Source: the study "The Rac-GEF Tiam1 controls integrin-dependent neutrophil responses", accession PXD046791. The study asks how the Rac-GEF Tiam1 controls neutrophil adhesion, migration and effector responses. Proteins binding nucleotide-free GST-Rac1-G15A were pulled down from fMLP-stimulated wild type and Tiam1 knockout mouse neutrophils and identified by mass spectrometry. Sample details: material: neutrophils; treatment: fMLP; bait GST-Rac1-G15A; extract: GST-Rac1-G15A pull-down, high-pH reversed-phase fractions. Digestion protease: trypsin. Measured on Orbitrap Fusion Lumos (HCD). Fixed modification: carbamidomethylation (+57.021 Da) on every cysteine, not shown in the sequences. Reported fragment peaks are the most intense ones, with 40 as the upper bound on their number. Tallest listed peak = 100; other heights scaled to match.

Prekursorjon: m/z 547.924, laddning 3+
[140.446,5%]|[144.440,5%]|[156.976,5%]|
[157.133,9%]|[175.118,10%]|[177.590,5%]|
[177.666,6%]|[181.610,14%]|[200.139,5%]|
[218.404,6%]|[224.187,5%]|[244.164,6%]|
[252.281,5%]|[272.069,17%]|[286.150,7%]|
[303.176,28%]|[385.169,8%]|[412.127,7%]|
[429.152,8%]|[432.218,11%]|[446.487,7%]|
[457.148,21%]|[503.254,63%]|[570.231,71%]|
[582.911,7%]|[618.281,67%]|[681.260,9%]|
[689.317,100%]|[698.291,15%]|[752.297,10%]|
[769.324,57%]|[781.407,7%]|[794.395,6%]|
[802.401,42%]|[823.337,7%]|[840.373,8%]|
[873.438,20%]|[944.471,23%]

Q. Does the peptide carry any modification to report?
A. Yes, this peptide carries cyclisation to pyroglutamate on the N-terminus.

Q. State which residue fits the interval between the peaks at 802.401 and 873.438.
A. That is a gap of 71.037, so it matches alanine (A) (residue mass 71.037).

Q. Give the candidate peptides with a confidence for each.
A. [-17.0265]-QCANLQAAIADAEQR
P(correct): 99%

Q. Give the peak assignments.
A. {"y6": 689.32, "b5": 570.23, "y5": 618.28, "y4": 503.25, "b7": 769.32, "y7": 802.40, "y2": 303.18, "y9": 944.47, "b4": 457.15, "y8": 873.44, "b2": 272.07, "b6": 698.29, "y3": 432.22, "b7-NH3": 752.30, "y1": 175.12, "b6-NH3": 681.26, "a4": 429.15, "b8-NH3": 823.34, "y2-NH3": 286.15}

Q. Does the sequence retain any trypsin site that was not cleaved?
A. Zero.

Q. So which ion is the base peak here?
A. You are looking at y6 at m/z 689.317, which corresponds to the last 6 residues (ADAEQR), charge 1+.